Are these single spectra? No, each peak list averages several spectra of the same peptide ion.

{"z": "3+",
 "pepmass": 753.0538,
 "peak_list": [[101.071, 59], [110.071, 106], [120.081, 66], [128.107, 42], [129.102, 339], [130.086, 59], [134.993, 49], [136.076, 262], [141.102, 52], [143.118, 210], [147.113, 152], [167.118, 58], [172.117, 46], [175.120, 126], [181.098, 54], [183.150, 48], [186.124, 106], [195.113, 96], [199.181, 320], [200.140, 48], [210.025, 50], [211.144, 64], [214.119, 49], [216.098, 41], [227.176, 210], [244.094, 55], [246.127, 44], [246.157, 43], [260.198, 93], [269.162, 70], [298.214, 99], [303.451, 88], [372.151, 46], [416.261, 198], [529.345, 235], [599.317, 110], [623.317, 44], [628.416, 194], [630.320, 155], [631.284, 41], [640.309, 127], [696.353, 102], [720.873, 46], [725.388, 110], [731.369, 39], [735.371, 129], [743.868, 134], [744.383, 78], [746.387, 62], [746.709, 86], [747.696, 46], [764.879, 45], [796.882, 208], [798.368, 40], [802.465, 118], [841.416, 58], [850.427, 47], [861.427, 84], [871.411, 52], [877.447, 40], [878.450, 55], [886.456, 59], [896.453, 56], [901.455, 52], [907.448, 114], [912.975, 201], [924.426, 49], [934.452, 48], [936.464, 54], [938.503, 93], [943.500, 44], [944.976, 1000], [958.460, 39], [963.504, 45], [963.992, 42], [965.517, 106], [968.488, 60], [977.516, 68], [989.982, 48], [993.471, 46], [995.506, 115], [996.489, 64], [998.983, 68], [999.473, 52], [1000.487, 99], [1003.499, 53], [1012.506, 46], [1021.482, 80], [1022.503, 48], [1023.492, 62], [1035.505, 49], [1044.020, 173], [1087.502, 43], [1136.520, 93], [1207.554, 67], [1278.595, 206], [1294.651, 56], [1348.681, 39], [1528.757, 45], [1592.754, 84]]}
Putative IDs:
  VAPTPAKPM(ox)GPNDYM(carb)VIGLAR [near certain]
Modified residues: oxidation on M9 and carbamylation on M15
Intensity explained: 39%
Cleavages seen: 13 of 20
Labelled peaks: immonium Y at 136.08, a2 at 143.12, y1 at 175.12, y2 at 246.16, y4 at 416.26, y5 at 529.35, y6 at 628.42, y19³⁺ at 696.35, y14-CH4SO²⁺ at 764.88, y14²⁺ at 796.88, y7 at 802.47, y16²⁺ at 896.45, y17-CH4SO²⁺ at 912.98, y17-NH3²⁺ at 936.46, y17²⁺ at 944.98, y18-CH4SO²⁺ at 963.50, y18-CH4SO²⁺ M+1 at 963.99, y8 at 965.52, y18²⁺ at 995.51, y19-NH3²⁺ at 1035.51, y19²⁺ at 1044.02, y12 at 1348.68, y14-CH4SO at 1528.76, y14 at 1592.75

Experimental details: The sample under study is from Escherichia coli. Fragmentation was done with HCD.